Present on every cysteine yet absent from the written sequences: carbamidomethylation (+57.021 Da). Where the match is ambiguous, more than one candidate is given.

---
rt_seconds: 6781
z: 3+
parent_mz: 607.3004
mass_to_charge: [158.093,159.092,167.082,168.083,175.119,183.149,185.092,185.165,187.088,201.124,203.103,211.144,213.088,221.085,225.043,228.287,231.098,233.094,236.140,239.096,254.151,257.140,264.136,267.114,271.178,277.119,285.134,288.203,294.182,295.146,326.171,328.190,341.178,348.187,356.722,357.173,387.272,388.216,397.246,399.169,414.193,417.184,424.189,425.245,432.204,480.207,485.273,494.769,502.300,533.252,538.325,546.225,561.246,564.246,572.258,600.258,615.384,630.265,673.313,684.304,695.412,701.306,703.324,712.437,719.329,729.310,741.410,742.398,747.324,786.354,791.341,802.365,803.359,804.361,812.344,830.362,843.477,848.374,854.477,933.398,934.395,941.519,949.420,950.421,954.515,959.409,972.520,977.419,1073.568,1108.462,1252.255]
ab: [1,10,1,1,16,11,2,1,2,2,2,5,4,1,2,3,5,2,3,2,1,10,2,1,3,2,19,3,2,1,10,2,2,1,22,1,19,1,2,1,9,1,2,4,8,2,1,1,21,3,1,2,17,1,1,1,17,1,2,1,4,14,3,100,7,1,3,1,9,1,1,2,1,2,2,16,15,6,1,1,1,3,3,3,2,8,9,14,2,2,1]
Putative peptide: HFFEWTEMPLDVLR
Match probability: 99%
Theoretical neutral mass: 1818.8763 Da; Precursor error: +1.7 ppm; Share of listed intensity explained: 82%; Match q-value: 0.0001; Protein: Phosphopantothenoylcysteine decarboxylase (A0A8R1WHP2); Organism: Bombyx mori; Observed mass: 1818.879 Da; Order not shown by the fragments: H1-F2
Matched peaks: y_1 = 175.119, y_2 = 288.203, y_3 = 387.272, y_4 = 502.300, y_5 = 615.384, y_6 = 712.437, y_6^2 = 356.722, y_7 = 843.477, y_8 = 972.520, y_9 = 1073.568, b_2 = 285.134, b_3 = 432.204, b_4 = 561.246, b_5 = 747.324, b_6 = 848.374, b_7 = 977.419, b_8 = 1108.462, y_1-NH3 = 158.093, y_2-NH3 = 271.178, y_4-NH3 = 485.273, y_6-NH3 = 695.412, y_8-H2O = 954.515, b_3-H2O = 414.193, b_5-H2O = 729.310, b_6-H2O = 830.362, b_7-H2O = 959.409, b_7-H2O^2 = 480.207, a_2 = 257.140, a_4 = 533.252, a_5 = 719.329, a_7 = 949.420, int PL-CO = 183.149, int TE-CO = 203.103, int PL = 211.144, int TE-H2O = 213.088, int TE = 231.098, int FE = 277.119, int FF = 295.146, int PLD = 326.171, int FFE = 424.189, int PLDVL = 538.325, int FEWT = 564.246, immonium W = 159.092, a_7+i = 950.421

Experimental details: The biological source of the sample is Bombyx mori. Cryo-milled whole animals lysed in LDS/DTT, short NuPAGE gel run, in-gel trypsin digestion, C18 StageTips; 50 cm C18 nanoLC, Orbitrap Exploris 480, positive mode, top-20 DDA; MaxQuant LFQ. Sample conditions: material: whole animal; time: egg, freshly laid (white); stage: egg. Proteins were cut into peptides with trypsin. Acquisition: HCD on Orbitrap Exploris 480.